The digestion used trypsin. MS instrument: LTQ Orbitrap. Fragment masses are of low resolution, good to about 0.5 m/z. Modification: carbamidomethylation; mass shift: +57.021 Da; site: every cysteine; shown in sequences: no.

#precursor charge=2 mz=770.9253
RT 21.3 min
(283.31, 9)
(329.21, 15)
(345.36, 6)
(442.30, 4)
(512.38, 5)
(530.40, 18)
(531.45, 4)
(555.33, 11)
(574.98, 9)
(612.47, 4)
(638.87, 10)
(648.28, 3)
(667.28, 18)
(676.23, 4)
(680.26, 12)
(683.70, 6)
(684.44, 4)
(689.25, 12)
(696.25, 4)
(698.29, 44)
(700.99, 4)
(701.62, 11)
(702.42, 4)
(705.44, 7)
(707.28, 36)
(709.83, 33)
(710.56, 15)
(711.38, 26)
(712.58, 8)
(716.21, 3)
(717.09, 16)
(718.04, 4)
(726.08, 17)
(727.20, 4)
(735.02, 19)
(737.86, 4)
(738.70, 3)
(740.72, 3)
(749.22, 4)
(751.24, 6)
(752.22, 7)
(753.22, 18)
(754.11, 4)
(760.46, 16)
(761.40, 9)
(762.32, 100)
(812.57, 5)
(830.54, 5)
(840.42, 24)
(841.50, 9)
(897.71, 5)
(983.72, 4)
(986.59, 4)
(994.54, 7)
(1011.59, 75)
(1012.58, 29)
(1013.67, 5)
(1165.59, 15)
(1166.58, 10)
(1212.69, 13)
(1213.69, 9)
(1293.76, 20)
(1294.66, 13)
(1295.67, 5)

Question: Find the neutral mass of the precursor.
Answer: 1539.836 Da, where the mass equals 2 times (m/z − 1.00728).

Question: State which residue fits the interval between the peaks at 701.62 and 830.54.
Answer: Observed 128.92, residue mass 129.04, matched to glutamate (E).

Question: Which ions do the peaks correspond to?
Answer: 530.40 y5 | 701.62 y7 | 830.54 y8 | 986.59 y10 | 1212.69 y12 | 329.21 b3 | 442.30 b4 | 555.33 b5 | 612.47 b6 | 711.38 b7 | 840.42 b8 | 1011.59 b10 | 1165.59 b12 | 1293.76 b13 | 698.29 b14++ | 512.38 y5-H2O | 994.54 b10-NH3 | 762.32 precursor-H2O++ | 531.45 y5 isotope | 702.42 y7 isotope | 841.50 b8 isotope | 1012.58 b10 isotope | 1166.58 b12 isotope | 1213.69 y12 isotope | 1294.66 b13 isotope

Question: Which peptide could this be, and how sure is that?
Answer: RGDIIGVEGNPGKTK [99%]

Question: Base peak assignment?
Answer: It is precursor-H2O++ at m/z 762.32: the whole peptide after loss of water.

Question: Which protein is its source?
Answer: Lysine--tRNA ligase (Kars1, Q99MN1), residues 176 to 190.